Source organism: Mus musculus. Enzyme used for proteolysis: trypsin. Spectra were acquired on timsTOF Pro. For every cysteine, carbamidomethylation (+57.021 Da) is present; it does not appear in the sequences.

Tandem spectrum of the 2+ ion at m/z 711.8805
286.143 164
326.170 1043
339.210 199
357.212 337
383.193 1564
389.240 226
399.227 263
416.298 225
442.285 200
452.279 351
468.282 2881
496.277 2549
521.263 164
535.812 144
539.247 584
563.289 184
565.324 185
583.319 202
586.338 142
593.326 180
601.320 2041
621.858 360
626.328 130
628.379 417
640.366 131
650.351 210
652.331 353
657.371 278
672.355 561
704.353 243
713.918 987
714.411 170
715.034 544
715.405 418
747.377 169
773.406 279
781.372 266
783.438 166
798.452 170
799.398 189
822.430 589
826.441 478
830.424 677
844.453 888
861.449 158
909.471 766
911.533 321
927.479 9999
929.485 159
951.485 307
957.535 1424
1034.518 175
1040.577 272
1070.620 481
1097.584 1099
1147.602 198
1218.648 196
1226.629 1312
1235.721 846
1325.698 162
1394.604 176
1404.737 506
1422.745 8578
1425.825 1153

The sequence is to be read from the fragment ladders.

A precursor at m/z 711.8805 with charge 2+ means a neutral mass of 1421.746 Da.

y series | from C-terminus | start H2O + H+ (19.018):
y ion 389.240: +370.222 = unidentified residues
y ion 601.320: +212.080 = perhaps D + P (order unknown)
y ion 672.355: +71.035 = A
y ion 773.406: +101.051 = T
y ion 830.424: +57.018 = G
y ion 927.479: +97.055 = P
y ion 1097.584: +170.105 = perhaps A + V, or G + L/I (order unknown)
y ion 1226.629: +129.045 = E
y ion 1325.698: +99.069 = V
Final y -> MH+: 97.06 = P

b series from the N-terminal end, starting value H+ (1.007):
b ion 326.170: +325.163 = unidentified residues
b ion 383.193: +57.023 = G
b ion 496.277: +113.084 = L/I
b ion 593.326: +97.049 = P
b ion 650.351: +57.025 = G
b ion 822.430: +172.079 = perhaps A + T (order unknown)
b ion 1034.518: +212.088 = perhaps D + P (order unknown)
b ion 1147.602: +113.084 = L/I
Mass difference, last b ion to MH+ minus H2O: 257.14 = perhaps E + K, or R + T (order unknown)

Reading, N- to C-terminus: PVEGLPGTA{212.088}L{257.14} (unresolved stretches are given as masses). Mass does not tell L from I, so L stands for either.

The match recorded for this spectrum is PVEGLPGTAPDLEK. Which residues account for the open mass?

PD accounts for the 212.088 gap (calc. 212.080).
EK accounts for the 257.14 gap (calc. 257.138).
The peptide's calculated mass is 1421.740 Da.

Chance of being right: 99%
Fragment matches:
326.17	b3
383.19	b4
389.24	y3
399.23	int VEGL
468.28	a5
496.28	b5
539.25	int PGTAPD
593.33	b6
601.32	y5
650.35	b7
672.36	y6
773.41	y7
822.43	b9
830.42	y8
909.47	y9-18
927.48	y9
1034.52	b11
1097.58	y11
1147.60	b12
1226.63	y12
1325.70	y13
1422.75	p